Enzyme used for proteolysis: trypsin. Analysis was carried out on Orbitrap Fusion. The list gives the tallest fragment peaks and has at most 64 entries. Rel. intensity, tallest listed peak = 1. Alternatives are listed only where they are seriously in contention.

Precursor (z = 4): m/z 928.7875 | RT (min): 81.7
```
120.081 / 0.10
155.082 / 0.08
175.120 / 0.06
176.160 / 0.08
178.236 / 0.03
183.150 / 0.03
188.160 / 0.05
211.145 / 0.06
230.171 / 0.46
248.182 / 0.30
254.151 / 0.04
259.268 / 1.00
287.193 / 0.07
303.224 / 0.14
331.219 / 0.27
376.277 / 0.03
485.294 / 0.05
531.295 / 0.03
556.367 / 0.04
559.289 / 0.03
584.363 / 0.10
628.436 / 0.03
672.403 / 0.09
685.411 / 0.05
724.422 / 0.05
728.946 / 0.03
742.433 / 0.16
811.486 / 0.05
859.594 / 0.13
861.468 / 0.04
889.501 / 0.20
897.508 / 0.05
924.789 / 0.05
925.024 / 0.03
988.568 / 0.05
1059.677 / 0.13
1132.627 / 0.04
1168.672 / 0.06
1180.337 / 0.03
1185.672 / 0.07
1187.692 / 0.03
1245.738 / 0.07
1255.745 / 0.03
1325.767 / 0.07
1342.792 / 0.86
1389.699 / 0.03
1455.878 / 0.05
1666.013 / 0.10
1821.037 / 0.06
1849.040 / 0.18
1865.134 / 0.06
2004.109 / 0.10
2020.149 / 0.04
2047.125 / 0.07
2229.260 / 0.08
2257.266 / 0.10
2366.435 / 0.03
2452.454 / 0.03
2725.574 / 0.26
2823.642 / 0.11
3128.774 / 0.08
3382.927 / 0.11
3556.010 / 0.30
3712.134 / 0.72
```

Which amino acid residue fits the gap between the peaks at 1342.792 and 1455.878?
The residue matching the gap of 113.086 is leucine or isoleucine (L/I), residue mass 113.084.

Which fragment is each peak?
175.120 = y1+ | 859.594 = y5+ | 1059.677 = y7+ | 1245.738 = y9+ | 1342.792 = y10+ | 1455.878 = y11+ | 1666.013 = y13+ | 2452.454 = y19+ | 2823.642 = y24+ | 3128.774 = y27+ | 331.219 = b1+ | 485.294 = b3+ | 584.363 = b4+ | 685.411 = b5+ | 742.433 = b6+ | 889.501 = b7+ | 988.568 = b8+ | 1132.627 = b10+ | 1849.040 = b16+ | 925.024 = b16++ | 2047.125 = b18+ | 2257.266 = b20+ | 1185.672 = b21++ | 628.436 = y3-NH3+ | 1325.767 = y10-NH3+ | 724.422 = b6-H2O+ | 303.224 = a1+ | 556.367 = a4+ | 1821.037 = a16+ | 2229.260 = a20+ | 3712.134 = parent+ | 155.082 = int PG | 183.150 = int PL-CO | 211.145 = int PL | 254.151 = int PGV | 559.289 = int PGVTGF | 120.081 = F immonium | 230.171 = cleaved tag

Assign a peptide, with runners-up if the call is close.
[TMT6plex]-TPGVTGFVGSAGSGSK[TMT6plex]PTPLLPGEAETILK[TMT6plex]R, almost certain, 99%